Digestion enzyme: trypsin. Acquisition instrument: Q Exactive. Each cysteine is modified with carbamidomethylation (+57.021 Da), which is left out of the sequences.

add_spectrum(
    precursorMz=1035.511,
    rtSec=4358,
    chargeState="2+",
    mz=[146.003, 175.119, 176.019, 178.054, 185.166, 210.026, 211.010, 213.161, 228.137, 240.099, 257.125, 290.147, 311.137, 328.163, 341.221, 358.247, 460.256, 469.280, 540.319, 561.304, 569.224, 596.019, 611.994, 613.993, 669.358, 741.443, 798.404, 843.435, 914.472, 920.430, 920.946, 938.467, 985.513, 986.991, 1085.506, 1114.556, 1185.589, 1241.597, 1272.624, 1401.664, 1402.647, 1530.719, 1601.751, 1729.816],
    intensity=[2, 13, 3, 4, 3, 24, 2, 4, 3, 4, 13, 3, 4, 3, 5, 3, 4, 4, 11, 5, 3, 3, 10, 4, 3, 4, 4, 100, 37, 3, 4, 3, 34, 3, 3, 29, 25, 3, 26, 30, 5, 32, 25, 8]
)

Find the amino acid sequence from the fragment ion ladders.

The precursor has m/z 1035.511 and charge 2+, which gives a neutral mass of 2069.007 Da.

y ions: C-terminus first, starting mass water plus a proton (19.018):
y1 175.119: +156.101 = R
y2 290.147: +115.028 = D
y4 460.256: +170.109 = a gap, perhaps A + V, or G + L/I
y5 561.304: +101.048 = T
y(n) 843.435: +282.131 = a stretch of undetermined residues
y(n) 914.472: +71.037 = A
y(n) 985.513: +71.041 = A
y(n) 1114.556: +129.043 = E
y(n) 1185.589: +71.033 = A
y(n) 1272.624: +87.035 = S
y(n) 1401.664: +129.040 = E
y(n) 1530.719: +129.055 = E
y(n) 1601.751: +71.032 = A
y(n) 1729.816: +128.065 = Q
End of the y ladder to MH+: 340.20 = a stretch of undetermined residues

b series | from N-terminus | start H+ (1.007):
b2 213.161: +212.154 = a gap, perhaps L/I + V
b3 341.221: +128.060 = Q
b4 469.280: +128.059 = Q
b5 540.319: +71.039 = A
b6 669.358: +129.039 = E
b7 798.404: +129.046 = E
b(n) 1085.506: +287.102 = a stretch of undetermined residues

The steps fix [212.154]QQAEESAEAA[282.131]T[170.109]DR, where a mass stands for residues that they leave open.

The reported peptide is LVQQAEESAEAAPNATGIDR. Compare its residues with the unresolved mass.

LV weighs 212.152, for the gap of 212.154.
PNA weighs 282.133, for the gap of 282.131.
GI weighs 170.106, for the gap of 170.109.
The whole peptide comes to 2069.003 Da, against 2069.007 measured.

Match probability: 0.99
Identified fragments: 175.12 is y1+, 185.17 is a2+, 213.16 is b2+, 228.14 is int. VQ, 257.13 is int. QQ, 290.15 is y2+, 328.16 is int. QQA, 341.22 is b3+, 460.26 is y4+, 469.28 is b4+, 540.32 is b5+, 561.30 is y5+, 669.36 is b6+, 798.40 is b7+, 843.44 is y8+, 914.47 is y9+, 920.43 is y18-H2O++, 938.47 is b9-H2O+, 985.51 is y10+, 1085.51 is b10+, 1114.56 is y11+, 1185.59 is y12+, 1272.62 is y13+, 1401.66 is y14+, 1530.72 is y15+, 1601.75 is y16+, 1729.82 is y17+